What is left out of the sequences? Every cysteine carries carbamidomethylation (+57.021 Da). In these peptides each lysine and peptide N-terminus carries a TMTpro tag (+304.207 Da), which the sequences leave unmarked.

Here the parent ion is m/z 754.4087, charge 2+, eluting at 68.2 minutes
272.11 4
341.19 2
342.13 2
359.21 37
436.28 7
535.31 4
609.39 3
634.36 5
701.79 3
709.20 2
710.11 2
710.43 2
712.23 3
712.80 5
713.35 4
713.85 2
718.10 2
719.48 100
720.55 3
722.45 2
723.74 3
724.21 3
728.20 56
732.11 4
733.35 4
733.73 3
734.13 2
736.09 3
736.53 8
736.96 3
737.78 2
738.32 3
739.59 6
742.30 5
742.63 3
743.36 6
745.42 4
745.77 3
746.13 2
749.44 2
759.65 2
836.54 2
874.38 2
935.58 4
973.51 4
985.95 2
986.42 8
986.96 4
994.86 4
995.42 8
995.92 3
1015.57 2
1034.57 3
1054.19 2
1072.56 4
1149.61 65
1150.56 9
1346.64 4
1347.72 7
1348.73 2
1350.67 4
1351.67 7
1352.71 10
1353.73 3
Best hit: MVVDSVVDPSR - 99%
PTMs: only the fixed ones
Calculated monoisotopic mass: 1506.8037 Da
Share of listed intensity explained: 33%
Cleavages seen: 8 of 10
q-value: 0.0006
Protein match: Putative secreted tripeptidylaminopeptidase (KY5_0355c, A0A291Q1H4)
Residues: 250-260
Organism: Streptomyces formicae
Residues the ladder does not order: P9-R11
Fragment assignments: 359.21 = y3 | 874.38 = y8 | 973.51 = y9 | 1072.56 = y10 | 436.28 = b1 | 535.31 = b2 | 634.36 = b3 | 749.44 = b4 | 836.54 = b5 | 935.58 = b6 | 1034.57 = b7 | 1149.61 = b8 | 341.19 = y3-H2O | 742.30 = y7-NH3 | 745.42 = precursor-H2O++ | 1150.56 = b8 13C

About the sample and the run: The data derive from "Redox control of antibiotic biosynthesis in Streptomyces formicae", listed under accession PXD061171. The biological material was derived from Streptomyces formicae. Recorded for this sample: material: whole-cell biomass; medium: SFM agar; time: 5 days growth. Cleavage enzyme: trypsin. The measurements used Orbitrap Eclipse as the mass spectrometer and CID for fragmentation. Fragment tolerance: 0.5 m/z.